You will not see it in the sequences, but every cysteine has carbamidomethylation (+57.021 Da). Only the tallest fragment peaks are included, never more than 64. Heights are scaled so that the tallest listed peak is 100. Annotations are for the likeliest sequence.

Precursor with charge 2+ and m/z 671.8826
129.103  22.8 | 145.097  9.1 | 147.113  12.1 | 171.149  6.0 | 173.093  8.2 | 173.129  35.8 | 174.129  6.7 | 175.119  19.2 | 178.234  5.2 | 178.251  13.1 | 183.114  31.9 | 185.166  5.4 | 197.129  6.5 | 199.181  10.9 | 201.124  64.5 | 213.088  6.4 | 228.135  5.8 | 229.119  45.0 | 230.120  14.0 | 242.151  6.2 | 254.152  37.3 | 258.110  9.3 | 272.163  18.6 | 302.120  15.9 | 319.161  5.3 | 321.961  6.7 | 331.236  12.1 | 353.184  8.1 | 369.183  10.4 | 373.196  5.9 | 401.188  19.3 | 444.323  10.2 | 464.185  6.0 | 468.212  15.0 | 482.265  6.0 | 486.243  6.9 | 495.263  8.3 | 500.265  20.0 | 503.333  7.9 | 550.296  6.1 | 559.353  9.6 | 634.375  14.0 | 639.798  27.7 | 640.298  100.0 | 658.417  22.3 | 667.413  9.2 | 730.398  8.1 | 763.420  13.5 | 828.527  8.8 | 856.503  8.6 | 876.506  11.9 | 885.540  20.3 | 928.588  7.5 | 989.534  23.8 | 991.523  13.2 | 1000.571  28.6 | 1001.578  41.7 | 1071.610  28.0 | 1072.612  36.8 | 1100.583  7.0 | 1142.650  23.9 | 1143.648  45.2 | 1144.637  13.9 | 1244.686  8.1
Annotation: 201.124 -> b2, 254.152 -> b3-H2O, 1072.612 -> y11 13C, 173.129 -> a2, 183.114 -> b2-H2O, 1000.571 -> y10, 1071.610 -> y11, 1142.650 -> y12, 129.103 -> y1-H2O, 658.417 -> y6, 885.540 -> y9, 272.163 -> b3, 331.236 -> y3, 147.113 -> y1, 444.323 -> y4, 559.353 -> y5, 258.110 -> int(AAD), 828.527 -> y8, 228.135 -> int(GGI)
Best hit: VTAADGGIVDLALK - secure, 99%
Molecular formula: C59H103N15O20; Matched intensity: 40%; Bond coverage: 10 of 13; Observed mass: 1341.751 Da

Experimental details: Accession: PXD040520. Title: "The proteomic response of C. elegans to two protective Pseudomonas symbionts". Sample source (organism): Caenorhabditis elegans. Experimental condition: material: whole body; genotype: wild type; treatment: Pseudomonas lurida MYb11; time: 12 h post L4 (young adult); medium: peptone-free medium plates. Proteins were digested with trypsin. The instrument in this experiment was Orbitrap Fusion Lumos; ions were fragmented by HCD.